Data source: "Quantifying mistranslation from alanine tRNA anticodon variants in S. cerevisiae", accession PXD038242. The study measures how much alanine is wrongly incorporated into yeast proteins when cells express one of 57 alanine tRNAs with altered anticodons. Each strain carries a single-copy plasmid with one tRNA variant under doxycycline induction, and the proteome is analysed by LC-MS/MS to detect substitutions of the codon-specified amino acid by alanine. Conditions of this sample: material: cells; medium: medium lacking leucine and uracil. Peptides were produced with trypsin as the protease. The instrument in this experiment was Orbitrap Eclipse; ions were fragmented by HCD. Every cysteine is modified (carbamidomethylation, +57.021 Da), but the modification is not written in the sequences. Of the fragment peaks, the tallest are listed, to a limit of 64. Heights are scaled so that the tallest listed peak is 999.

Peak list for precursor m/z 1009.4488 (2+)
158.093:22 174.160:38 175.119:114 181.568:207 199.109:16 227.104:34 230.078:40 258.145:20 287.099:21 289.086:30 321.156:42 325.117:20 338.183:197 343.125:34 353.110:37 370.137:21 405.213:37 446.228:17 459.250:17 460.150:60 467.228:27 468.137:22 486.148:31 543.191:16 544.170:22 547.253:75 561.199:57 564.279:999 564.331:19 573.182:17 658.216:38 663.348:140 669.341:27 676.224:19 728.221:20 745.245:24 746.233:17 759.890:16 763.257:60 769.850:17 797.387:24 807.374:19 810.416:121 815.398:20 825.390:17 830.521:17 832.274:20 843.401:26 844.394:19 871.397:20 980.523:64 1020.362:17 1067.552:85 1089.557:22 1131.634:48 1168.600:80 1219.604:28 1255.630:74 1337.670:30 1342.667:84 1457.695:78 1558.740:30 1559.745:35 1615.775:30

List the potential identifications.
[Acetyl]-MDNGTDSSTSK[Acetyl]FVPEYR
Conf.: 99%

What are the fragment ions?
158.093: y1-NH3 | 175.119: y1 | 199.109: internal-PE-CO | 227.104: internal-PE | 230.078: internal-DN | 258.145: internal-SK[Acetyl] | 287.099: internal-DNG | 289.086: b2 | 321.156: y2-NH3 | 338.183: y2 | 405.213: internal-SK[Acetyl]F | 446.228: internal-STSK[Acetyl] | 460.150: b4 | 467.228: y3 | 543.191: b5-H2O | 544.170: b5-NH3 | 547.253: y4-NH3 | 561.199: b5 | 564.279: y4 | 658.216: b6-H2O | 663.348: y5 | 676.224: b6 | 745.245: b7-H2O | 746.233: b7-NH3 | 763.257: b7 | 810.416: y6 | 832.274: b8-H2O | 980.523: y7 | 1020.362: b10-H2O | 1067.552: y8 | 1168.600: y9 | 1255.630: y10 | 1342.667: y11 | 1457.695: y12 | 1558.740: y13 | 1559.745: y13 13C | 1615.775: y14

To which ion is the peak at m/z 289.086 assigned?
The ion at m/z 289.086 is b2, corresponding to the first 2 residues (MD), charge 1+.